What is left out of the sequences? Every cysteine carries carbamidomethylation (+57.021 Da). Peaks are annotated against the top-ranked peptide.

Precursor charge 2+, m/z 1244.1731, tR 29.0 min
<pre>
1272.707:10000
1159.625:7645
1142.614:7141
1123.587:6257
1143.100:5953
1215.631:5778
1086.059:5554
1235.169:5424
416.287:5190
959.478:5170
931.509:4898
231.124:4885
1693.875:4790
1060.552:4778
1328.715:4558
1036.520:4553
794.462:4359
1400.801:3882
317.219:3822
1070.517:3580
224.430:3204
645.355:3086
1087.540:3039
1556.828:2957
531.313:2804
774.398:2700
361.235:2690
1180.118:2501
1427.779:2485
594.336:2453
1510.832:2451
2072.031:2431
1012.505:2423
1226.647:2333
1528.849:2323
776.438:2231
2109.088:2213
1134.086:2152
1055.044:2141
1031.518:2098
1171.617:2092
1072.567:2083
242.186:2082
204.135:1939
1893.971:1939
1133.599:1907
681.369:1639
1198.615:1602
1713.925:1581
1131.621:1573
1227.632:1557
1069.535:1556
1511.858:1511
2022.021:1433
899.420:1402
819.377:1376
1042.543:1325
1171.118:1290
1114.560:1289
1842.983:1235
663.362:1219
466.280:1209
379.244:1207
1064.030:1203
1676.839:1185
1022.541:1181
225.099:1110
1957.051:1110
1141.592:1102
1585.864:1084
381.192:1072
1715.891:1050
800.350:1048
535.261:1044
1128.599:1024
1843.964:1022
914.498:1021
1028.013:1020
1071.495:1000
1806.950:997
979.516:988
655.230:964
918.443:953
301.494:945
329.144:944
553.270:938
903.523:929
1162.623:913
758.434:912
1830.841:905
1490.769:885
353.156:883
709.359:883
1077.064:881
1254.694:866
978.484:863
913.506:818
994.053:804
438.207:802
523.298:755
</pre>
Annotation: [(204.135, "y2 +GK"), (317.219, "y3 +I"), (416.287, "y4 +V"), (531.313, "y5 +D"), (645.355, "y6 +N"), (774.398, "y7 +E"), (959.478, "y9 +GQ"), (1087.540, "y10 +Q"), (1215.631, "y11 +K"), (1328.715, "y12 +I"), (1427.779, "y13 +V"), (1556.828, "y14 +E"), (1693.875, "y15 +H"), (1806.950, "y16 +L"), (1893.971, "y17 +S"), (2109.088, "y20 +SGA"), (1055.044, "y20^2"), (1123.587, "y21^2 +H"), (242.186, "b2 +LK"), (379.244, "b3 +H"), (466.280, "b4 +S"), (523.298, "b5 +G"), (594.336, "b6 +A"), (681.369, "b7 +S"), (794.462, "b8 +L"), (931.509, "b9 +H"), (1060.552, "b10 +E"), (1159.625, "b11 +V"), (1272.707, "b12 +I"), (1400.801, "b13 +K"), (1528.849, "b14 +Q"), (1585.864, "b15 +G"), (1713.925, "b16 +Q"), (1842.983, "b17 +E"), (1957.051, "b18 +N"), (2072.031, "b19 +D"), (1036.520, "b19^2"), (1086.059, "b20^2 +V"), (1142.614, "b21^2 +I"), (1171.118, "b22^2 +G"), (1069.535, "y10-H2O"), (1070.517, "y10-NH3"), (1198.615, "y11-NH3"), (1676.839, "y15-NH3"), (1114.560, "y21-H2O^2"), (361.235, "b3-H2O"), (663.362, "b7-H2O"), (776.438, "b8-H2O"), (913.506, "b9-H2O"), (914.498, "b9-NH3"), (1042.543, "b10-H2O"), (1141.592, "b11-H2O"), (1254.694, "b12-H2O"), (1510.832, "b14-H2O"), (1511.858, "b14-NH3"), (1028.013, "b19-NH3^2"), (1077.064, "b20-H2O^2"), (1133.599, "b21-H2O^2"), (1134.086, "b21-NH3^2"), (1162.623, "b22-NH3^2"), (1131.621, "a11"), (1235.169, "precursor-H2O^2"), (225.099, "int(HS)"), (329.144, "int(NDV)"), (353.156, "int(HSGA)"), (1171.617, "b22^2 13C")]
Best match: LKHSGASLHEVIKQGQENDVIGK (firm)
Chemical formula: C107H179N33O35; Theoretical neutral mass: 2486.3241 Da; Mass error: +3.0 ppm; Backbone bonds with an ion: 21 of 22; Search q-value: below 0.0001; Protein: Integration host factor (OGH68_06040, A0ABY6I266); Protein's organism: Streptomyces peucetius; Order taken from the database: L1-K2

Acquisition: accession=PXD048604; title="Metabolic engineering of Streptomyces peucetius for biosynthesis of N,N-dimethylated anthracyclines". The sample was obtained from Streptomyces peucetius subsp. caesius. Biomass lysed in SDS buffer, chloroform-methanol precipitation, RapiGest, DTT/iodoacetamide, trypsin digestion, StageTip C18 desalting; nanoLC (HSS T3 C18) on Q Exactive HF, positive DDA, MaxQuant LFQ. Protein cleavage by trypsin. Instrument: Q Exactive HF; fragmentation: HCD.